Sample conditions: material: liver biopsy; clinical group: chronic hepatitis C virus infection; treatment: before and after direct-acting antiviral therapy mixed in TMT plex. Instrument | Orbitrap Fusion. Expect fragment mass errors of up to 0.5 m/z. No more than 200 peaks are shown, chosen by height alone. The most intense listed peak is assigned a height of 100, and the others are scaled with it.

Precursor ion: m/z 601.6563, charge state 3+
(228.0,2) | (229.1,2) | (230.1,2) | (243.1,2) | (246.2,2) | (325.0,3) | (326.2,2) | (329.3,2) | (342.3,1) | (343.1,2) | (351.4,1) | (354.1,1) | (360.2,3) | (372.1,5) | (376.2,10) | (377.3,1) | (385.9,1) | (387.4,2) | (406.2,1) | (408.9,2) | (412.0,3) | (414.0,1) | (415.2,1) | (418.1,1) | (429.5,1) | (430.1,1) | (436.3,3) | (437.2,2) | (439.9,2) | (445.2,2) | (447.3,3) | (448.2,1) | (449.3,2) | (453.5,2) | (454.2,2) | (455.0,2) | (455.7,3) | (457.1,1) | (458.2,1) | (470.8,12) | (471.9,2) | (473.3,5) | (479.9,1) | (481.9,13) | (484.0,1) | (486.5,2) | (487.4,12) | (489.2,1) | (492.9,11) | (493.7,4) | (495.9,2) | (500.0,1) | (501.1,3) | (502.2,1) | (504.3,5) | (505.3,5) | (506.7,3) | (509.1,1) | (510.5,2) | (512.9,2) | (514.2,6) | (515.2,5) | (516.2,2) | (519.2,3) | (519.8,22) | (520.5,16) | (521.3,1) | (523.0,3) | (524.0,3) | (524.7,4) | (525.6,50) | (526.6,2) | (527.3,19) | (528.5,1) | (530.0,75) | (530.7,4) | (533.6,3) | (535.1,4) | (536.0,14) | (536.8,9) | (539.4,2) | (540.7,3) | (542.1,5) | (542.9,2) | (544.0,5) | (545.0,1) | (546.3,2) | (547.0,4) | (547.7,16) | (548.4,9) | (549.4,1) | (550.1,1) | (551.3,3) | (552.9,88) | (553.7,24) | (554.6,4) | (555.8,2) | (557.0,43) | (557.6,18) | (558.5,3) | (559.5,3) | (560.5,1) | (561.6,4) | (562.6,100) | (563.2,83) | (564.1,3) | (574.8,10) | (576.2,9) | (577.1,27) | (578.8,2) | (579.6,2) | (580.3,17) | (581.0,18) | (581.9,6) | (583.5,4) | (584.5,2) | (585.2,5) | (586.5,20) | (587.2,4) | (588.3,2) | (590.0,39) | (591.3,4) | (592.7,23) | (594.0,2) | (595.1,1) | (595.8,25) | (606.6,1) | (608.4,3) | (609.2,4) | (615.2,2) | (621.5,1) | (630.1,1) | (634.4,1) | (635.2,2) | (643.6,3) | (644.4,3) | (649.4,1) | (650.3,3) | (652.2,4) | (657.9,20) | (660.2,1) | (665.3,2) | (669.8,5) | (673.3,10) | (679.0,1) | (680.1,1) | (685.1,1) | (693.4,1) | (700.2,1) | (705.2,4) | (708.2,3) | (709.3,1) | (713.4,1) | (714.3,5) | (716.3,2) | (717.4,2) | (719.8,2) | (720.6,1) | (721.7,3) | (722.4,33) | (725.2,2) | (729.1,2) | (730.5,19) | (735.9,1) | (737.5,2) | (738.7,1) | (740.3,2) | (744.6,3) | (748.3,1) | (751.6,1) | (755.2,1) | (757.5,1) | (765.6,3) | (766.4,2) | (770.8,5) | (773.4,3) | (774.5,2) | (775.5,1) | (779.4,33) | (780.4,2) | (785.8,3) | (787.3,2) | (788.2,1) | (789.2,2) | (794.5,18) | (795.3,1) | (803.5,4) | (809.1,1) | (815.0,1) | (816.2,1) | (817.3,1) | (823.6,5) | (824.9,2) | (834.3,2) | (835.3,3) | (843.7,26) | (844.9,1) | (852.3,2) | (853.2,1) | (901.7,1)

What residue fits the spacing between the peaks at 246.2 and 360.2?
Subtraction gives 114.0, which matches the residue mass of asparagine (N) (114.0).

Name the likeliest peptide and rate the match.
[TMT6plex]-K[TMT6plex]RQS[Phospho]LYENQV
Conf.: near certain, 99%

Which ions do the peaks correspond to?
y2 246.2
y3 360.2
y5 652.2
b4²⁺ 519.8
b5²⁺ 576.2
b6²⁺ 657.9
b7²⁺ 722.4
b8²⁺ 779.4
b9³⁺ 562.6
b4-H3PO4²⁺ 470.8
b5-H3PO4²⁺ 527.3
b8-H3PO4²⁺ 730.5
b9-H3PO4²⁺ 794.5
b9²⁺ or a3 843.7
p-H2O³⁺ 595.8

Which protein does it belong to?
Uncharacterized protein KIAA1671 (KIAA1671, Q9BY89), residues 1797 to 1806.

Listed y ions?
y2, y3 and y5.